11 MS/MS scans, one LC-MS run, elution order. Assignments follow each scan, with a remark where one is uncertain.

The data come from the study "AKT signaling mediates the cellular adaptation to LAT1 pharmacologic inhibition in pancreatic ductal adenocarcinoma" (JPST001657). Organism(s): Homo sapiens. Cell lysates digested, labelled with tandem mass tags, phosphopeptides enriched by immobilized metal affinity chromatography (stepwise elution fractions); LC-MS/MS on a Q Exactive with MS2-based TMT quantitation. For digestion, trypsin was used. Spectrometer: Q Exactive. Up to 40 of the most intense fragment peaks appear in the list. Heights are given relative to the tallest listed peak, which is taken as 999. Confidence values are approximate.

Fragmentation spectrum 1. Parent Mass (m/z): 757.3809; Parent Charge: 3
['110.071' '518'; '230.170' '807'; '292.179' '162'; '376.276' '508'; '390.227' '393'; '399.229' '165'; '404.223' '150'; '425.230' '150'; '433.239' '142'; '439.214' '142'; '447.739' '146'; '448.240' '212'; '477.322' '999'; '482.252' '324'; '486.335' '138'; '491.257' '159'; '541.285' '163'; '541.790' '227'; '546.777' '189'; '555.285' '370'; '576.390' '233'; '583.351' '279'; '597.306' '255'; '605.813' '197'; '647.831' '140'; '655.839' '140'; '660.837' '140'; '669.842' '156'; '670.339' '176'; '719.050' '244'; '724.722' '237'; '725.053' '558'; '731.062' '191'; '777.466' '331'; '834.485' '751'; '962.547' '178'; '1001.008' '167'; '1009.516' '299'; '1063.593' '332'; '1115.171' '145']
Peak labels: 376.276 y1, 477.322 y2, 576.390 y3, 777.466 y6, 834.485 y7, 962.547 y8, 1063.593 y9, 583.351 b4-H3PO4, 292.179 b4-H3PO4(2+), 404.223 b6-H3PO4(2+), 447.739 b7-H3PO4(2+), 491.257 b8-H3PO4(2+), 555.285 b9-H3PO4(2+), 605.813 b10-H3PO4(2+), 669.842 b11-H3PO4(2+), 486.335 a3, 724.722 p-H3PO4(3+), 110.071 imm H, 230.170 intact tag, 670.339 b11-H3PO4(2+)+i, 725.053 p-H3PO4(3+)+i
Top hit: (+229.16)-GRAS(+79.97)SHSSQTQGGGSVTK(+229.16), 90% / (+229.16)-GRASS(+79.97)HSSQTQGGGSVTK(+229.16), 5%
Positional isomers that this scan does not fully resolve.
Calculated mass: 2269.1218 Da; Precursor mass error: -0.4 ppm; Share of listed intensity explained: 66%; Measured neutral mass: 2269.121 Da; Order not fixed by the main ion series: G1-Q9, G13-S15

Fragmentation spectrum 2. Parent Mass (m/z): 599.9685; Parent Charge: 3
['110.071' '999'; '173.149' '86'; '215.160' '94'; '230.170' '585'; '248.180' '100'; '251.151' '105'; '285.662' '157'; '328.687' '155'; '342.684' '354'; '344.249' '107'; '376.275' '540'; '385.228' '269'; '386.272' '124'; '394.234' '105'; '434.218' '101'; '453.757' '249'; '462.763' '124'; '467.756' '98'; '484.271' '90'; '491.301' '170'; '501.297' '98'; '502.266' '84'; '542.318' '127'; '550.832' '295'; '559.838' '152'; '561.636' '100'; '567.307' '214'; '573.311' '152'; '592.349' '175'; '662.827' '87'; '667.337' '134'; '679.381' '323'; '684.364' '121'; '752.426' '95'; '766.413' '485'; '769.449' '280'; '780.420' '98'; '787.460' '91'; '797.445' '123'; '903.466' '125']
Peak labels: 376.275 y1, 491.301 y2, 592.349 y3, 679.381 y4, 766.413 y5, 903.466 y6, 386.272 b1, 501.297 b2, 251.151 b2(2+), 484.271 b2-NH3, 285.662 b3-H3PO4(2+), 684.364 b4-H3PO4, 342.684 b4-H3PO4(2+), 797.445 b5-H3PO4, 467.756 b6-H3PO4(2+), 662.827 b10-H3PO4(2+), 567.307 p-H3PO4(3+), 110.071 imm H, 230.170 intact tag
Top hit: (+229.16)-RDS(+79.97)NLHSSTDK(+229.16), 99%
Calculated mass: 1796.8824 Da; Precursor mass error: +0.7 ppm; Share of listed intensity explained: 62%; Measured neutral mass: 1796.884 Da; Order not fixed by the main ion series: S3-L5

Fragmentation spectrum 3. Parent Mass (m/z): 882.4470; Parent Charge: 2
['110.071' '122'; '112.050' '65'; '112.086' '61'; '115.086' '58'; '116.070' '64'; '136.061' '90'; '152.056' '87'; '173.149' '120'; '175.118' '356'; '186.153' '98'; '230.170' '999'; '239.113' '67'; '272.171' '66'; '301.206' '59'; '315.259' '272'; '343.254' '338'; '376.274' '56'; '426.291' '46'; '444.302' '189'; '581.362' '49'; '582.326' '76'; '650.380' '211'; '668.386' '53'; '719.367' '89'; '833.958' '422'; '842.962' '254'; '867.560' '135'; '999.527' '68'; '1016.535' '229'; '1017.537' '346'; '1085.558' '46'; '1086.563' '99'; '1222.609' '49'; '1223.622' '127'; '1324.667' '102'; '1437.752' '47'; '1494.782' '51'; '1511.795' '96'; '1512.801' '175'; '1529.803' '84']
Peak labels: 175.118 y1, 719.367 y6, 1016.535 y9, 343.254 b1, 444.302 b2, 581.362 b3, 1085.558 y10-H3PO4, 1222.609 y11-H3PO4, 426.291 b2-H2O, 650.380 b4-H3PO4, 315.259 a1, 110.071 imm H, 112.086 imm R-NH3, 230.170 intact tag
Top hit: (+229.16)-ITHS(+79.97)PTVSQVTER, 98%
Calculated mass: 1762.8818 Da; Precursor mass error: -1.3 ppm; Share of listed intensity explained: 51%; Measured neutral mass: 1762.879 Da; Order not fixed by the main ion series: P5-V7, S8-E12

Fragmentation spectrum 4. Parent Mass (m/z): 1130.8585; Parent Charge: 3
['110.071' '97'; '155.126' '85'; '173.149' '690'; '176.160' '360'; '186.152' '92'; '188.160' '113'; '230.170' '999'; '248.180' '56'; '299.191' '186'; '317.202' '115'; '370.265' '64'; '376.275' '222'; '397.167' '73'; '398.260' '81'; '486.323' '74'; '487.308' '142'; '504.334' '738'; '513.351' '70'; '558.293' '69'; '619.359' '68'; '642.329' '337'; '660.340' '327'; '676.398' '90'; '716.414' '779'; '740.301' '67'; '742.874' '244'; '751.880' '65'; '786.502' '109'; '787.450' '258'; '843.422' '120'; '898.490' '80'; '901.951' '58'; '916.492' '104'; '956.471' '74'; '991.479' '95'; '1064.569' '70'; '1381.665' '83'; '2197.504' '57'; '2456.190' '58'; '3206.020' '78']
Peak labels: 376.275 y1, 504.334 y2, 619.359 y3, 716.414 y4, 787.450 y5, 916.492 y6, 1381.665 y10, 397.167 b1, 740.301 b4, 486.323 y2-H2O, 487.308 y2-NH3, 898.490 y6-H2O, 398.260 b2-H3PO4, 642.329 b4-H3PO4, 742.874 b11-H3PO4(2+), 956.471 b15-H3PO4(2+), 110.071 imm H, 230.170 intact tag
Top hit: (+229.16)-S(+79.97)VEDVRPHHTDANNQSAC(+57.02)FEAPDQK(+229.16), 90%
Calculated mass: 3389.5502 Da; Precursor mass error: +1.0 ppm; Share of listed intensity explained: 60%; Measured neutral mass: 3389.554 Da; Order not fixed by the main ion series: V2-D4, V5-Q15, S16-F19

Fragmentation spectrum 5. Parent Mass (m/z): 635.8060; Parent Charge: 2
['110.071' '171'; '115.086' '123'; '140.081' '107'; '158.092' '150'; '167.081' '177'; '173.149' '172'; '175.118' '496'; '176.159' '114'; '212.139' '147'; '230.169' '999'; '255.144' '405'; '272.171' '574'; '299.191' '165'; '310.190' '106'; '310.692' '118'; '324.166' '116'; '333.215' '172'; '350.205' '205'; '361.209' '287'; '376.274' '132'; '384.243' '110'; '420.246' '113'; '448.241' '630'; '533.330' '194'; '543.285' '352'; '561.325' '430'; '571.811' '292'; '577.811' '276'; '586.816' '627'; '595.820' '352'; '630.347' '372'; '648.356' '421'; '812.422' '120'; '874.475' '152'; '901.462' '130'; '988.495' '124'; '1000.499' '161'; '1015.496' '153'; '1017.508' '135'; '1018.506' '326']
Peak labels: 175.118 y1, 272.171 y2, 361.209 b1, 448.241 b2, 561.325 b3, 648.356 b4, 158.092 y1-NH3, 255.144 y2-NH3, 812.422 y8-H3PO4, 630.347 b4-H2O, 901.462 b7-H3PO4, 333.215 a1, 420.246 a2, 533.330 a3, 586.816 p-H3PO4(2+), 230.169 intact tag
Top hit: (+229.16)-MSLSPSS(+79.97)PR, 55% / (+229.16)-MSLS(+79.97)PSSPR, 40%
Positional isomers that this scan does not fully resolve.
Measured neutral mass: 1269.597 Da

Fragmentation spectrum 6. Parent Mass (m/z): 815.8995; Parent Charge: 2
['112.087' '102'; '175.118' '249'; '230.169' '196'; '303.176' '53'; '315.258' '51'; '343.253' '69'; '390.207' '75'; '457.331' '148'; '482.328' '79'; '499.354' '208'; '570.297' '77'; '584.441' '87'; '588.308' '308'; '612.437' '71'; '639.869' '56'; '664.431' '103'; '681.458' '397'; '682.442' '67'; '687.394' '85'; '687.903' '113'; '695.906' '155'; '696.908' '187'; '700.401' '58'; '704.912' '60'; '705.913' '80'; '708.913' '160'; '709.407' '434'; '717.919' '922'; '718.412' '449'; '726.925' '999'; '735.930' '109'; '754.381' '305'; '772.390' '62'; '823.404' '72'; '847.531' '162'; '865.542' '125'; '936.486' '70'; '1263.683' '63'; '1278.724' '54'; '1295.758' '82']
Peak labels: 175.118 y1, 303.176 y2, 390.207 y3, 588.308 y5, 343.253 b1, 499.354 b2, 612.437 b3, 570.297 y5-H2O, 754.381 y7-H3PO4, 482.328 b2-NH3, 681.458 b4-H3PO4, 315.258 a1, 584.441 a3, 112.087 imm R-NH3, 230.169 intact tag
Top hit: (+229.16)-LRLS(+79.97)PS(+79.97)PTSQR, 70% / (+229.16)-LRLS(+79.97)PSPT(+79.97)SQR, 25%
Positional isomers that this scan does not fully resolve.
Measured neutral mass: 1629.784 Da

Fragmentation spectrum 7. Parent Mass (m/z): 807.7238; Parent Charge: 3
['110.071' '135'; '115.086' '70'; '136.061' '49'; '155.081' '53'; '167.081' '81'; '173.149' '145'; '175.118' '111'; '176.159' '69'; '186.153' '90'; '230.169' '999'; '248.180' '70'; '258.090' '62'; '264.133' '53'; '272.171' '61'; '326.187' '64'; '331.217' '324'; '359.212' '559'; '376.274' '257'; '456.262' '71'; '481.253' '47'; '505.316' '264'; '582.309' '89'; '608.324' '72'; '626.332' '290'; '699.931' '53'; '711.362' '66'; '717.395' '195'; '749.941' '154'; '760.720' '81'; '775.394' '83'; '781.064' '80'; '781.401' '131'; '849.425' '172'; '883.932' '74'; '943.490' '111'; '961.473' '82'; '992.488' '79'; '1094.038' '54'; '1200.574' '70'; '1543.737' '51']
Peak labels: 376.274 y1, 505.316 y2, 717.395 y4, 943.490 y6, 1200.574 y8, 849.425 y12(2+), 359.212 b1, 456.262 b2, 883.932 y13-H3PO4(2+), 626.332 b4-H3PO4, 331.217 a1, 258.090 internal PC(+57.02), 230.169 intact tag
Top hit: (+229.16)-EPTS(+79.97)PPFRPC(+57.02)PEPDEK(+229.16), 95%
Calculated mass: 2420.1489 Da; Precursor mass error: +0.3 ppm; Share of listed intensity explained: 61%; Measured neutral mass: 2420.150 Da; Order not fixed by the main ion series: T3-S4, P5-R8, P9-C10, P11-E12, P13-D14

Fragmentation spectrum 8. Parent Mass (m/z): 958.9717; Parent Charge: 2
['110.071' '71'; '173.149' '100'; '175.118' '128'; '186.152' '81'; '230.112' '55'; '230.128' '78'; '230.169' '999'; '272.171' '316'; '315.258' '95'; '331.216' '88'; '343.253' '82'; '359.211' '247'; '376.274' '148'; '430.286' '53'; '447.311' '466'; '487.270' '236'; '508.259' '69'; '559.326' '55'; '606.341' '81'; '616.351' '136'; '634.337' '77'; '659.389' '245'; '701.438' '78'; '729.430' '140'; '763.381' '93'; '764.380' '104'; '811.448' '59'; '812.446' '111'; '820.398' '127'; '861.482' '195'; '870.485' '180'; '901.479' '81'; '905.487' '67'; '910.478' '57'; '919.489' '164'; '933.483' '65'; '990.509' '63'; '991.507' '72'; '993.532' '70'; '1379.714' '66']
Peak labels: 376.274 y1, 447.311 y2, 659.389 y4, 359.211 b1, 487.270 b2, 634.337 b3, 763.381 b4, 820.398 b5, 933.483 b6, 990.509 b7, 430.286 y2-NH3, 331.216 a1, 606.341 a3, 905.487 a6, 230.169 intact tag, 991.507 b7+i
Top hit: (+229.16)-EQFEGLGST(+79.97)PDAK(+229.16), 75% / (+229.16)-EQFEGLGS(+79.97)TPDAK(+229.16), 25%
Positional isomers that this scan does not fully resolve.
Measured neutral mass: 1915.929 Da

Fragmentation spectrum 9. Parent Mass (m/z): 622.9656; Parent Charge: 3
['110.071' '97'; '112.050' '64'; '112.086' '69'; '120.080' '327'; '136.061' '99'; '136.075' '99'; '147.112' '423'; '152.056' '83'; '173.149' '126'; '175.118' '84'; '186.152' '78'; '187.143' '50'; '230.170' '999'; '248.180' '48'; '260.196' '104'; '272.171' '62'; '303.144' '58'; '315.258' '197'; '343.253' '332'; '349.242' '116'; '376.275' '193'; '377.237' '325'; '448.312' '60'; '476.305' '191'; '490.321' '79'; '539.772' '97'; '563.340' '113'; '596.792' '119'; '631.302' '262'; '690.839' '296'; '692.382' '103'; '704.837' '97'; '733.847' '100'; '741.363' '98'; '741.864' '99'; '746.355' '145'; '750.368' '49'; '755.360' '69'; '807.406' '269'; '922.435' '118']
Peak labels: 376.275 y1, 377.237 b1, 490.321 b2, 596.792 y8-H3PO4(2+), 349.242 a1, 110.071 imm H, 120.080 imm F, 230.170 intact tag
Top hit: (+229.16)-FLSHS(+79.97)T(+79.97)DSLNK(+229.16), 25% / (+229.16)-FLSHS(+79.97)TDS(+79.97)LNK(+229.16), 25% / (+229.16)-FLS(+79.97)HS(+79.97)TDSLNK(+229.16), 15% / (+229.16)-FLS(+79.97)HST(+79.97)DSLNK(+229.16), 10% / other, 25%
Positional isomers that this scan does not fully resolve.
Measured neutral mass: 1865.875 Da

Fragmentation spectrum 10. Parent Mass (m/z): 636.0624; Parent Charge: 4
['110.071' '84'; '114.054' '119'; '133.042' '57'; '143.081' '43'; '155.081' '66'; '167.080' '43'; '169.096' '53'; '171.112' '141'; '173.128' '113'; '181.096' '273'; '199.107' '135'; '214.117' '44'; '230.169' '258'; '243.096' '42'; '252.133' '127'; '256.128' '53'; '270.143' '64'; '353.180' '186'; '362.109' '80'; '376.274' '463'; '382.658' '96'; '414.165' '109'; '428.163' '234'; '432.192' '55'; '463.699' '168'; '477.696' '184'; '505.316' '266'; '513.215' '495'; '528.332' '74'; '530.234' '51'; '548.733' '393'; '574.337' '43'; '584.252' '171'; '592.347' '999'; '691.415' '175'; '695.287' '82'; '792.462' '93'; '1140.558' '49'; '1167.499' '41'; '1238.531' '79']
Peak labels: 376.274 y1, 505.316 y2, 592.347 y3, 691.415 y4, 792.462 y5, 114.054 b1, 243.096 b2, 574.337 y3-H2O, 214.117 internal AAA, 252.133 internal APT-H2O, 270.143 internal APT, 362.109 internal PPS(+79.97), 695.287 internal PPS(+79.97)PVH, 110.071 imm H, 133.042 imm C(cam), 230.169 intact tag
Top hit: (+42.01)-AEPPS(+79.97)PVHC(+57.02)VAAAAPTATVSEK(+229.16), 80% / (+42.01)-AEPPSPVHC(+57.02)VAAAAPT(+79.97)ATVSEK(+229.16), 10%
Positional isomers that this scan does not fully resolve.
Measured neutral mass: 2540.220 Da

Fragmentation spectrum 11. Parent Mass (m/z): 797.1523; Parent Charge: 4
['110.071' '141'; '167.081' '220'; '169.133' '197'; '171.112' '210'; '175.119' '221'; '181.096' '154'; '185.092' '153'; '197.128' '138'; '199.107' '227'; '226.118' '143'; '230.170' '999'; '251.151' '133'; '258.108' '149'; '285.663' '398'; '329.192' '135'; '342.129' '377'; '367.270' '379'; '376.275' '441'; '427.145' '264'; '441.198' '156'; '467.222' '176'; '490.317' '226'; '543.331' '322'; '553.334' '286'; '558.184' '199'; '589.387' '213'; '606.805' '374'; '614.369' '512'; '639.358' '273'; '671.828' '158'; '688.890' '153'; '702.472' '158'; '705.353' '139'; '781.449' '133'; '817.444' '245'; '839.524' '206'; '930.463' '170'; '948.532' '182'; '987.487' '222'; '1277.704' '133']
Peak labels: 376.275 y1, 367.270 y2(2+), 553.334 y6(2+), 1277.704 y8, 639.358 y8(2+), 688.890 y9(2+), 817.444 y12(2+), 251.151 b2(2+), 285.663 b3-H3PO4(2+), 606.805 b9-H3PO4(2+), 258.108 internal GAE, 342.129 internal PED, 230.170 intact tag
Top hit: (+229.16)-RDS(+79.97)LTSPEDELGAEVGDEAGDK(+229.16)K(+229.16), 60% / (+229.16)-RDSLTS(+79.97)PEDELGAEVGDEAGDK(+229.16)K(+229.16), 25% / other, 15%
Positional isomers that this scan does not fully resolve.
Measured neutral mass: 3184.580 Da